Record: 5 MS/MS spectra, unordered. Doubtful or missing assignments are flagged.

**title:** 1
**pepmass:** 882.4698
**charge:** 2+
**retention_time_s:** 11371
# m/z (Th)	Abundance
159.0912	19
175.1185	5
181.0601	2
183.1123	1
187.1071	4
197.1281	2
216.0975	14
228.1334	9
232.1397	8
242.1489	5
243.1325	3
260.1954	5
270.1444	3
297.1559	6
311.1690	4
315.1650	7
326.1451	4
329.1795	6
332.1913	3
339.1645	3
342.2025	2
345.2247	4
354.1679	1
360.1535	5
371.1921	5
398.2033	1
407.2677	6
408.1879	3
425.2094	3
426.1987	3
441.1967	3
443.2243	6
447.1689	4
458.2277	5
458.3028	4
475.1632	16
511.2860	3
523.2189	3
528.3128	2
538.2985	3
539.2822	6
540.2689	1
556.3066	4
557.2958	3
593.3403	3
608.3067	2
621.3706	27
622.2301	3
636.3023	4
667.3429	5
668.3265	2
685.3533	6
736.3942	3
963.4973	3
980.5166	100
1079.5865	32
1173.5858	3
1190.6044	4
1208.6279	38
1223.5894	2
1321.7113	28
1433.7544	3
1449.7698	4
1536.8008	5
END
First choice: AGVSQLEVPFDYLIGR 99%
Chemical formula: C81H126N20O24; Calculated mass: 1762.9254 Da; Share of listed intensity explained: 78%; Protein's organism: Pseudomonas aeruginosa; Measured neutral mass: 1762.925 Da; Stretches of unproven order: A1-V3, P9-F10
Annotated peaks:
y1 175.12
VS internal 187.11
VP internal 197.13
SQ internal 216.10
b3 228.13
y2 232.14
QL internal 242.15
LE internal 243.13
b4-H2O 297.16
SQL-H2O internal 311.17
b4 315.17
SQL internal 329.18
LEV internal 342.20
y3 345.22
PFD internal 360.15
QLE internal 371.19
b5-H2O 425.21
b5-NH3 426.20
b5 443.22
y4 458.30
PFDY internal 523.22
a6 528.31
b6-H2O 538.30
b6-NH3 539.28
b6 556.31
y5 621.37
PFDYL internal 636.30
b7-H2O 667.34
b7-NH3 668.33
b7 685.35
y6 736.39
y8-NH3 963.50
y8 980.52
y9 1079.59
y10 1208.63
y11 1321.71
y12 1449.77
y13 1536.80

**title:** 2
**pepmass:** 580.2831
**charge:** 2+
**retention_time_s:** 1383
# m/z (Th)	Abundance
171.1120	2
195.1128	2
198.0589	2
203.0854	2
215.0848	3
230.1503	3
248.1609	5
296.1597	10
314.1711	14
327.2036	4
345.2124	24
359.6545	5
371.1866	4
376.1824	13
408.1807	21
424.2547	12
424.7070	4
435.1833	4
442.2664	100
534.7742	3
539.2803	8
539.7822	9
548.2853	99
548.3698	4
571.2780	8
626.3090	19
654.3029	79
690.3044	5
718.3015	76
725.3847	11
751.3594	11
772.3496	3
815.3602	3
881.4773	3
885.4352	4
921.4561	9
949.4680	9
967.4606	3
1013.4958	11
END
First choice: M[Oxidation]MRPGEPPTK 55% / MM[Oxidation]RPGEPPTK 45%
Protein's organism: Pseudomonas aeruginosa; Measured neutral mass: 1158.552 Da
Annotated peaks, taking the likeliest candidate:
PP internal 195.11
b2-CH4SO 215.08
y2-H2O 230.15
y2 248.16
PPT internal 296.16
y3-H2O 327.20
y3 345.21
b6 2+ 359.65
b3-CH4SO 371.19
b7 2+ 408.18
y4-H2O 424.25
b3 435.18
y4 442.27
parent-CH4SO 2+ 548.29
parent-H2O 2+ 571.28
b6-CH4SO 654.30
a6 690.30
b6 718.30
y7 725.38
b7-CH4SO 751.36
b7 815.36
y8 881.48

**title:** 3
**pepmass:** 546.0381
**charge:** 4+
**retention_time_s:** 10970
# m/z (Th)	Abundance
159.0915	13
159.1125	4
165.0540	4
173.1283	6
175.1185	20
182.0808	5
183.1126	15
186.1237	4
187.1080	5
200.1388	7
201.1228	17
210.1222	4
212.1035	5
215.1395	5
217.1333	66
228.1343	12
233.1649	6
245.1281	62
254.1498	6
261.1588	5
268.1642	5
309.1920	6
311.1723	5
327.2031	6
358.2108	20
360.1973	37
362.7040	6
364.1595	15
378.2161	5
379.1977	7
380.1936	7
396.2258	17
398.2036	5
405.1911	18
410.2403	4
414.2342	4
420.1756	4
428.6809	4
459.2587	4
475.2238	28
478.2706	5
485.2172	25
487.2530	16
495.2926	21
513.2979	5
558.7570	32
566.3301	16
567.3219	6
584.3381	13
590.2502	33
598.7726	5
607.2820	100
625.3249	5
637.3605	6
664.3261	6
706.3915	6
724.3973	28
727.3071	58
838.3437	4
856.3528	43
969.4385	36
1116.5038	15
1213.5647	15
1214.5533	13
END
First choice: QVVSVAASLIPFLEHDDANR 99%
Chemical formula: C96H153N27O31; Calculated mass: 2180.1226 Da; Share of listed intensity explained: 87%; Protein's organism: Pseudomonas aeruginosa; Measured neutral mass: 2180.123 Da; Stretches of unproven order: Q1-V2, A7-I10, A18-N19
Annotated peaks:
VS-CO internal 159.11
SL-CO internal 173.13
y1 175.12
SL-H2O internal 183.11
VS internal 187.11
a2 200.14
SL internal 201.12
b2-H2O 210.12
PF-CO internal 217.13
b2 228.13
FL-CO internal 233.16
PF internal 245.13
FL internal 261.16
b3-H2O 309.19
b3 327.20
IPF internal 358.21
y3 360.20
y6 2+ 364.16
LEH internal 380.19
b4-H2O 396.23
y10 3+ 405.19
b4 414.23
y7 2+ 428.68
y4 475.22
y8 2+ 485.22
PFLE internal 487.25
b5-H2O 495.29
b5 513.30
y9 2+ 558.76
b6-H2O 566.33
b6 584.34
y5 590.25
y10-NH3 2+ 598.77
y10 2+ 607.28
b7-H2O 637.36
b8-H2O 724.40
y6 727.31
y7-H2O 838.34
y7 856.35
y8 969.44
y9 1116.50
y10 1213.56

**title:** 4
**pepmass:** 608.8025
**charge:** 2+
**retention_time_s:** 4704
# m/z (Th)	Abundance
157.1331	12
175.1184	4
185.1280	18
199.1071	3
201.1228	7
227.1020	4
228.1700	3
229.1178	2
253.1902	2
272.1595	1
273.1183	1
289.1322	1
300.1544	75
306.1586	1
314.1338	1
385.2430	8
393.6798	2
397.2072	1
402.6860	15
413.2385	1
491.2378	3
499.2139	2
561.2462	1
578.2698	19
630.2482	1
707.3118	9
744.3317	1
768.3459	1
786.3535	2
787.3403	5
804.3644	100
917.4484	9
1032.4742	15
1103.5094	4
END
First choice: LADLPESGQMR 99%
Chemical formula: C50H85N15O18S; Calculated mass: 1215.5918 Da; Share of listed intensity explained: 98%; Protein's organism: Pseudomonas aeruginosa; Measured neutral mass: 1215.590 Da; Stretches of unproven order: G8-Q9
Annotated peaks:
a2 157.13
y1 175.12
b2 185.13
PE-CO internal 199.11
DL-CO internal 201.12
PE internal 227.10
DL internal 229.12
a3 272.16
SGQ internal 273.12
y2-NH3 289.13
b3 300.15
y2 306.16
PES internal 314.13
a4 385.24
y7-H2O 2+ 393.68
ADLP internal 397.21
y7 2+ 402.69
b4 413.24
y4 491.24
PESGQ internal 499.21
y5-NH3 561.25
y5 578.27
y6 707.31
y7-H2O 786.35
y7-NH3 787.34
y7 804.36
y8 917.45
y9 1032.47
y10 1103.51

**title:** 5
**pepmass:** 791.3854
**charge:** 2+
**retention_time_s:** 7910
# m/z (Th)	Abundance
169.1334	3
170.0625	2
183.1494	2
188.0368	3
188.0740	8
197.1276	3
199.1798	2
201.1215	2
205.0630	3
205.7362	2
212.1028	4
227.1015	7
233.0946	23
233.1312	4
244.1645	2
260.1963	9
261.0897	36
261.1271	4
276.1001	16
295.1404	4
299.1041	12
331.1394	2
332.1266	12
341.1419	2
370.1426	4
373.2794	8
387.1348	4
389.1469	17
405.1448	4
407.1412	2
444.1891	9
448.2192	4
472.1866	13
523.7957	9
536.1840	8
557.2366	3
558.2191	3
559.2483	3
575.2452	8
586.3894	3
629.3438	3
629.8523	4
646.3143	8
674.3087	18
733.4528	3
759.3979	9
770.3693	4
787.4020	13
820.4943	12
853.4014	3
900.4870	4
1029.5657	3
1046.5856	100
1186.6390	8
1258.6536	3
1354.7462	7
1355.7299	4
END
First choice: MEAGM[Oxidation]PESFNVLIK 99%
Chemical formula: C69H112N16O22S2; Calculated mass: 1580.7579 Da; Share of listed intensity explained: 68%; Protein's organism: Pseudomonas aeruginosa; Measured neutral mass: 1580.756 Da; Stretches of unproven order: M1-E2, P6-E7, N10-V11, I13-K14
Annotated peaks:
GM[Oxidation] internal 205.06
PE internal 227.10
a2 233.09
y2 260.20
b2 261.09
AGM[Oxidation] internal 276.10
b3 332.13
y3 373.28
b4 389.15
EAGM[Oxidation] internal 405.14
SFNV internal 448.22
b5-CH4SO 472.19
y9 2+ 523.80
b5 536.18
PESFN internal 575.25
y5 586.39
PESFNV internal 674.31
y6 733.45
y7 820.49
y9-NH3 1029.57
y9 1046.59
y11-CH4SO 1186.64

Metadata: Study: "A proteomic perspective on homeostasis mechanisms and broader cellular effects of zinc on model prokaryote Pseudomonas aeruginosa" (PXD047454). Derived from Pseudomonas aeruginosa PAO1. Recorded for this sample: material: cells; medium: M9 minimal medium; time: 16 h (mid-log phase). Proteins were cut into peptides with trypsin. Tandem mass spectra were obtained on Q Exactive.